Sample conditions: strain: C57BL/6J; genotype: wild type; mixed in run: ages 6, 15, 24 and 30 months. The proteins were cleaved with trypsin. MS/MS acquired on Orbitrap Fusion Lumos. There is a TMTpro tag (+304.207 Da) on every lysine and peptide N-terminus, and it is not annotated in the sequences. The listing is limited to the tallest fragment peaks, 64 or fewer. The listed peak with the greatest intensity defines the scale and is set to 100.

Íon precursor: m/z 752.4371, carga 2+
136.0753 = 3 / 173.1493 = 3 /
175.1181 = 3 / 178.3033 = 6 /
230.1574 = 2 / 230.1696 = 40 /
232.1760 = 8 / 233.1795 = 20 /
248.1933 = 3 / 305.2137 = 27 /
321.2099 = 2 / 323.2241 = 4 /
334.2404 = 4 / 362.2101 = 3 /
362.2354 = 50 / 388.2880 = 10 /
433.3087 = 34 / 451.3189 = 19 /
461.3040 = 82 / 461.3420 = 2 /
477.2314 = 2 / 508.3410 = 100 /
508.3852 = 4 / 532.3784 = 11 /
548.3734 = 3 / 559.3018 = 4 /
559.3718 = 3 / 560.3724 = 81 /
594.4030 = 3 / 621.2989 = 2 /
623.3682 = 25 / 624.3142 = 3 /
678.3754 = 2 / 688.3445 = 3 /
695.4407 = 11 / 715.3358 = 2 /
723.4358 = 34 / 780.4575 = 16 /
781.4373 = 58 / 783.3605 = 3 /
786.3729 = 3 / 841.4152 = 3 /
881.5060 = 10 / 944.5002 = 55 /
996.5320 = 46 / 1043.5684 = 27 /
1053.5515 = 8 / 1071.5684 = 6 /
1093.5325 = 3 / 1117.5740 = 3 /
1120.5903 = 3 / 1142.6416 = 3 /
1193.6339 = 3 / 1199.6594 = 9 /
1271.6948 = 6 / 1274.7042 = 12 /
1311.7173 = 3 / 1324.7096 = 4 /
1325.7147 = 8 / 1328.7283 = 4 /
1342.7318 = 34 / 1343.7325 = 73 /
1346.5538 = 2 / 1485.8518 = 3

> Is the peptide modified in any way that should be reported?
None.

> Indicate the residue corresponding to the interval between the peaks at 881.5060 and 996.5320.
The peaks are 115.0260 apart, matching aspartate (D) with residue mass 115.0269.

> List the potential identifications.
GVVYGTDGK, 0.99

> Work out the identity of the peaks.
451.3189 y1 | 508.3410 y2 | 623.3682 y3 | 781.4373 y5 | 944.5002 y6 | 1043.5684 y7 | 1142.6416 y8 | 362.2354 b1 | 461.3040 b2 | 560.3724 b3 | 723.4358 b4 | 780.4575 b5 | 881.5060 b6 | 996.5320 b7 | 1053.5515 b8 | 334.2404 a1 | 433.3087 a2 | 532.3784 a3 | 695.4407 a4 | 362.2101 int. VVY | 136.0753 immonium Y | 305.2137 whole tag